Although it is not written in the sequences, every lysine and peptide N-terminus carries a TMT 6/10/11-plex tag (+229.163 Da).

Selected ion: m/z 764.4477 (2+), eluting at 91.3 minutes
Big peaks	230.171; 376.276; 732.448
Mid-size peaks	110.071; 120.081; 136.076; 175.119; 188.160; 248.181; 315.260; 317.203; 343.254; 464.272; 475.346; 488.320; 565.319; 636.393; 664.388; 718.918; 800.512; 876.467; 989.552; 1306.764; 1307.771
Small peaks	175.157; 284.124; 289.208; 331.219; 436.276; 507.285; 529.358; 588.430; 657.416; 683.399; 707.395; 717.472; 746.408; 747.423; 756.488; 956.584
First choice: SFTVM[Oxidation]ELVK
Confidence in the match: near certain
Also possible: none close
Molecular formula: C64[13C]8H120N12[15N]2O19S; Calculated monoisotopic mass: 1526.8784 Da; Precursor mass error: +1.6 ppm; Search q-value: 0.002; From protein: Endoribonuclease LACTB2 (LACTB2, Q53H82); Location: 235-243; Precursor neutral mass: 1526.881 Da; Order not fixed by the main ion series: none
Peak labels: y1 at 376.276, y2 at 475.346, y3 at 588.430, y4 at 717.472, b1 at 317.203, b2 at 464.272, b3 at 565.319, b4 at 664.388, y5-CH4SO at 800.512, b5-CH4SO at 747.423, b6-CH4SO at 876.467, b7-CH4SO at 989.552, a1 at 289.208, a2 at 436.276, a4 at 636.393, p-CH4SO++ at 732.448, Imm-F at 120.081, cleaved tag at 230.171

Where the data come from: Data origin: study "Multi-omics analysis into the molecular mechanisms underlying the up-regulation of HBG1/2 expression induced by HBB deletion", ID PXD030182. Source organism: Homo sapiens. Sample conditions: strain: HUDEP2; material: cells; mixed conditions: wild type and HBB knockout. Protease used: trypsin. Recorded with HCD fragmentation (instrument: LTQ Orbitrap).